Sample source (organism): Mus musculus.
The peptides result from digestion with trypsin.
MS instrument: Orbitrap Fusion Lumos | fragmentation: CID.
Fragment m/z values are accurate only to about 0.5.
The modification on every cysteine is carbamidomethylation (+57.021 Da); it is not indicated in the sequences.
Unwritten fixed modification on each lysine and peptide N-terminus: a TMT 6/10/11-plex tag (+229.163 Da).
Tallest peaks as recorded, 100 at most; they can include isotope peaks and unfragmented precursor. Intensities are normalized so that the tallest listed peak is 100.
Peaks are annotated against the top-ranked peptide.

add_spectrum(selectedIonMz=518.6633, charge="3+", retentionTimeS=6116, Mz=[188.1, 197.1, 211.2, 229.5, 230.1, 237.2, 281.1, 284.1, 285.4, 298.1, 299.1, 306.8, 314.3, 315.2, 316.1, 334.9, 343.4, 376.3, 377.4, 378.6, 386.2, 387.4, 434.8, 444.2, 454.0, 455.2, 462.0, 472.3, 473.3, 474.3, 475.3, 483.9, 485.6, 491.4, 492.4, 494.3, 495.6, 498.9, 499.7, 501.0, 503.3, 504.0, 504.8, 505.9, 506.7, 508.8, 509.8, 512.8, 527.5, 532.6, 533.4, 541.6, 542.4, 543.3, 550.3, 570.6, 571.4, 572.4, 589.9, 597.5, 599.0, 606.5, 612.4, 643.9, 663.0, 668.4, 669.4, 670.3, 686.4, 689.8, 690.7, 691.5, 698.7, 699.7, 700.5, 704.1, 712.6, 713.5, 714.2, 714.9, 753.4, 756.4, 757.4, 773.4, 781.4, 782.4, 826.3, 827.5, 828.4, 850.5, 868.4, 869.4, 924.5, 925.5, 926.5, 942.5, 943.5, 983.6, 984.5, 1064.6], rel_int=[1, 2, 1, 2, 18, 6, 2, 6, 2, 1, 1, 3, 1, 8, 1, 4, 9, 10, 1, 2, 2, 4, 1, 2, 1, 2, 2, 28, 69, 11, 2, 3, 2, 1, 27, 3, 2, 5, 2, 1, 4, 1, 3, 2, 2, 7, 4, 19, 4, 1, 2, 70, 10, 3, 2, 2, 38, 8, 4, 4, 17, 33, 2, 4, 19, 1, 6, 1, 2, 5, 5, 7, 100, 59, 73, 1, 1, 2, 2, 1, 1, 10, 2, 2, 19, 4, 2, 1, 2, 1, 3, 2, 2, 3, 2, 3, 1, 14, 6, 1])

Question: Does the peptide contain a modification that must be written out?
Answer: None.

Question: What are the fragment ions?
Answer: 376.3 [y1], 473.3 [y2], 773.4 [y5], 387.4 [y5++], 983.6 [y7], 492.4 [y7++], 606.5 [y9++], 343.4 [b1], 472.3 [b2], 571.4 [b3], 781.4 [b5], 925.5 [b7], 541.6 [b8++], 589.9 [b9++], 612.4 [y3-NH3], 756.4 [y5-NH3], 315.2 [y3++ or a1], 512.8 [precursor-H2O+++], 377.4 [y1 isotope], 474.3 [y2 isotope], 572.4 [b3 isotope], 757.4 [y5-NH3 isotope], 782.4 [b5 isotope], 926.5 [b7 isotope], 984.5 [y7 isotope]

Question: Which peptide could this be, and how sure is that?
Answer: IEVPISGRPK
Assignment confidence: 99%

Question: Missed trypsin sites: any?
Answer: None.

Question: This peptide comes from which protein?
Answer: Titin (Ttn, A2ASS6), residues 25038 to 25047; the same sequence is also encoded elsewhere (other genes: 1).